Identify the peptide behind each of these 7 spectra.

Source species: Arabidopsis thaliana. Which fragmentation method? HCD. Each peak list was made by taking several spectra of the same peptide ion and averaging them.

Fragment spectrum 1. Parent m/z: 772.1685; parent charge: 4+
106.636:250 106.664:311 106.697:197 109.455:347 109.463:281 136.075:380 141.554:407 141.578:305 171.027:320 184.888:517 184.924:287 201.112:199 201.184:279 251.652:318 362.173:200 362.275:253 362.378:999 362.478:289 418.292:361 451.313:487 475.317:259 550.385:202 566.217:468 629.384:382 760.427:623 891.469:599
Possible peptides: {"[+304.2054]-LGPGMMIAVDLVNGQVYENTEVK[+304.2054]": 0.90}
Chemical formula: C122[13C]14H225N33[15N]2O41S2
Theoretical neutral mass: 3084.6449 Da
Matched intensity: 35%
Backbone bonds with an ion: 7 of 22
Source protein: Ferredoxin-dependent glutamate synthase 1, chloroplastic/mitochondrial (GLU1, Q9ZNZ7)
Interpreted peaks: 760.43 b5, 891.47 b6, 451.31 y1, 629.38 b4, 136.08 Imm-Y, 418.29 b1, 475.32 b2, 550.39 y2

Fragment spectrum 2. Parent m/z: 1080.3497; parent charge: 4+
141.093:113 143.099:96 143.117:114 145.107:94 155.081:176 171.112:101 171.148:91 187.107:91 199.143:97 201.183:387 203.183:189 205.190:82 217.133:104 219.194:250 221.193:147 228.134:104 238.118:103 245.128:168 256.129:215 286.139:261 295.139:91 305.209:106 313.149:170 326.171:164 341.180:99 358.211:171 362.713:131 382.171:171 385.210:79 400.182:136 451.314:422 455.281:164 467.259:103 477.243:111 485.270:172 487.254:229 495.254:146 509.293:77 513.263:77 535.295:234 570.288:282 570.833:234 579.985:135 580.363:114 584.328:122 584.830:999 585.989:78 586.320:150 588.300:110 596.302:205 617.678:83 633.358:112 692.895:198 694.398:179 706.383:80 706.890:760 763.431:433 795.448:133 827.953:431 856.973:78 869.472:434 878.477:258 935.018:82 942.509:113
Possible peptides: {"[+304.2054]-GK[+304.2054]DC[+57.0215]VPFLETLVVADVAGLAPGTGSLTVFTNEK[+304.2054]": 0.90}
Chemical formula: C173[13C]21H317N46[15N]3O58S
Theoretical neutral mass: 4317.3698 Da
Matched intensity: 62%
Backbone bonds with an ion: 13 of 32
Source protein: Aminomethyltransferase, mitochondrial (GDCST, O65396)
Interpreted peaks: 584.83 b5(2+), 706.89 b7(2+), 869.47 b10-18(2+), 763.43 b8(2+), 827.95 b9(2+), 451.31 y1, 286.14 int VAD, 878.48 b10(2+), 535.30 b4(2+), 487.25 int PFLE, 256.13 int PGT, 694.40 y3, 155.08 int PG, 358.21 int PFL, 313.15 int PGTG, 245.13 int PF, 455.28 b3(2+), 400.18 int PGTGS, 795.45 y4, 143.12 int VA-28, 942.51 y5, 633.36 b6(2+), 588.30 int PFLET, 305.21 cleaved tag, 217.13 int PF-28, 228.13 int VAG, 238.12 int PGT-18, 171.11 int VA, 199.14 int VV, 171.15 int VV-28, 935.02 b11(2+), 385.21 int VVAD, 513.26 int PGTGSL

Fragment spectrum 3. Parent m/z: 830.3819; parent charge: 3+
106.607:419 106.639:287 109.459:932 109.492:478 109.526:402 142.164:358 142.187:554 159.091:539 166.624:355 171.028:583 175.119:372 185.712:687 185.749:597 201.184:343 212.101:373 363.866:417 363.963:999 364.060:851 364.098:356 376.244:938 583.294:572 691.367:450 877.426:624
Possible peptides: {"[+304.2054]-AWEADPNSVDESWDNFFR": 0.90}
Chemical formula: C105[13C]7H153N28[15N]O36
Theoretical neutral mass: 2488.1238 Da
Matched intensity: 28%
Backbone bonds with an ion: 5 of 17
Interpreted peaks: 376.24 b1, 877.43 b5, 583.29 y4, 159.09 Imm-W, 691.37 b3, 175.12 y1

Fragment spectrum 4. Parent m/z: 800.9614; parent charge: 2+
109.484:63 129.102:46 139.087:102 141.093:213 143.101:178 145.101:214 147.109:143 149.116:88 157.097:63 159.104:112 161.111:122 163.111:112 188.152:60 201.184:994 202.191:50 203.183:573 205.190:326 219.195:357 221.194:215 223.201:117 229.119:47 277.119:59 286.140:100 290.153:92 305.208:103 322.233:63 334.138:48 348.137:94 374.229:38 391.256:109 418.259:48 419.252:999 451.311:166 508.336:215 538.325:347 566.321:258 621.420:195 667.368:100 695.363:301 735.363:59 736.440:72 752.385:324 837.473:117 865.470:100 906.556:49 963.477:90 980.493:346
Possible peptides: {"[+304.2054]-NFEGLDLGK[+304.2054]": 0.99}
Chemical formula: C58[13C]14H117N17[15N]2O21
Theoretical neutral mass: 1599.9082 Da
Matched intensity: 48%
Backbone bonds with an ion: 8 of 8
Interpreted peaks: 419.25 b1, 538.33 a2, 980.49 b6, 752.39 b4, 695.36 b3, 566.32 b2, 508.34 y2, 621.42 y3, 451.31 y1, 837.47 a5, 391.26 a1, 305.21 cleaved tag, 286.14 int GLD, 865.47 b5, 667.37 a3, 963.48 b6-17, 736.44 y4, 735.36 b4-17, 277.12 int FE, 906.56 y6, 334.14 int FEG, 229.12 int LD

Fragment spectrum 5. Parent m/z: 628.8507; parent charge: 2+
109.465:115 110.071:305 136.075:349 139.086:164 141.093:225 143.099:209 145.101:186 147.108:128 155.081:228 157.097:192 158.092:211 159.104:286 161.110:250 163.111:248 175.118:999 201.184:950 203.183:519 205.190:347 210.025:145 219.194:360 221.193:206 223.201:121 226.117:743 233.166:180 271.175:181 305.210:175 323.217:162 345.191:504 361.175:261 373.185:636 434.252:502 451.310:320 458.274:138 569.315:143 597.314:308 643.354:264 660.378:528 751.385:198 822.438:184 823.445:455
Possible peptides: {"[+304.2054]-EYPGAFIR": 0.99}
Chemical formula: C52[13C]7H89N14[15N]O15
Theoretical neutral mass: 1255.6868 Da
Matched intensity: 47%
Backbone bonds with an ion: 5 of 7
Interpreted peaks: 175.12 y1, 226.12 int PGA, 373.19 int PGAF, 660.38 y6, 434.25 b1, 823.45 y7, 136.08 Imm-Y, 597.31 b2, 643.35 y6-17, 158.09 y1-17, 751.39 b4, 822.44 b5, 271.18 y2-17, 305.21 cleaved tag, 569.32 a2

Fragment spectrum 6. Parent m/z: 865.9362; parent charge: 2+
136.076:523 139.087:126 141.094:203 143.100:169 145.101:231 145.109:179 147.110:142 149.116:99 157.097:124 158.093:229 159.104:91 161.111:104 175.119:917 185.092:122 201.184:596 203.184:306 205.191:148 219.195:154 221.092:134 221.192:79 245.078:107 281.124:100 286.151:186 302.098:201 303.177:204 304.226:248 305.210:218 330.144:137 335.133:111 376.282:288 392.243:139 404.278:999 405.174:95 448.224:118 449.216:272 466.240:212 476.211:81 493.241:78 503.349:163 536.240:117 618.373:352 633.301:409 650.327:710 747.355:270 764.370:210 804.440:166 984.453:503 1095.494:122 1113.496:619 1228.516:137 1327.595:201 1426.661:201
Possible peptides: {"[+304.2054]-VVDEGYNPSYGAR": 0.99}
Chemical formula: C69[13C]7H115N20[15N]O25
Theoretical neutral mass: 1729.8578 Da
Matched intensity: 70%
Backbone bonds with an ion: 10 of 12
Source protein: Chaperone protein ClpC1, chloroplastic (CLPC1, Q9FI56)
Interpreted peaks: 404.28 b1, 175.12 y1, 650.33 y6, 1113.50 y10, 136.08 Imm-Y, 984.45 y9, 633.30 y6-17, 618.37 b3, 376.28 a1, 449.22 y4-17, 158.09 y1-17, 305.21 cleaved tag, 466.24 y4, 764.37 y7, 303.18 y3, 1327.60 y12, 302.10 int DEG, 286.15 y3-17, 804.44 b5, 503.35 b2, 1228.52 y11, 221.09 int GY, 157.10 int PS-28, 1095.49 y10-18, 185.09 int PS, 448.22 y4-18, 536.24 y5-17, 335.13 int GYN, 245.08 int DE, 405.17 int PSYG, 476.21 int PSYGA

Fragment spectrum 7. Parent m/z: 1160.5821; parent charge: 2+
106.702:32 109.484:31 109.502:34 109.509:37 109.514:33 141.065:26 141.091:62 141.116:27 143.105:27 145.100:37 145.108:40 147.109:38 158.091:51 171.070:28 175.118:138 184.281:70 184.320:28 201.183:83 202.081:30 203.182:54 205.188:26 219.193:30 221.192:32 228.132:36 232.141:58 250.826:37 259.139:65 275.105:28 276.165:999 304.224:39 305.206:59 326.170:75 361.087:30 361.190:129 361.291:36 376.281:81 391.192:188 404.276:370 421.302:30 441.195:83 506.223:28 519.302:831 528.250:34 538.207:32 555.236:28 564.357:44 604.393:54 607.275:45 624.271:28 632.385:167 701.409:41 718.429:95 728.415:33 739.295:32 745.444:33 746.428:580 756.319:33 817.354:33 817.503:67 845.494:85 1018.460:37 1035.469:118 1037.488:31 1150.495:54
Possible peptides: {"[+304.2054]-VDLNVPLDDNSNITDDTR": 0.99}
Chemical formula: C89[13C]7H158N27[15N]O38
Theoretical neutral mass: 2319.1497 Da
Matched intensity: 76%
Backbone bonds with an ion: 12 of 17
Source protein: Phosphoglycerate kinase 3, cytosolic (PGK3, Q9SAJ4)
Interpreted peaks: 276.17 y2, 519.30 b2, 746.43 b4, 404.28 b1, 391.19 y3, 632.39 b3, 175.12 y1, 1035.47 y9, 718.43 a4, 845.49 b5, 441.20 int PLDD, 376.28 a1, 326.17 int PLD, 817.50 a5, 259.14 y2-17, 305.21 cleaved tag, 604.39 a3, 1150.50 y10, 158.09 y1-17, 607.28 y5, 1018.46 y9-17, 228.13 int LN, 728.42 b4-18, 817.35 y7-17, 202.08 int NS, 506.22 y4, 555.24 int PLDDN, 624.27 y11-18(2+)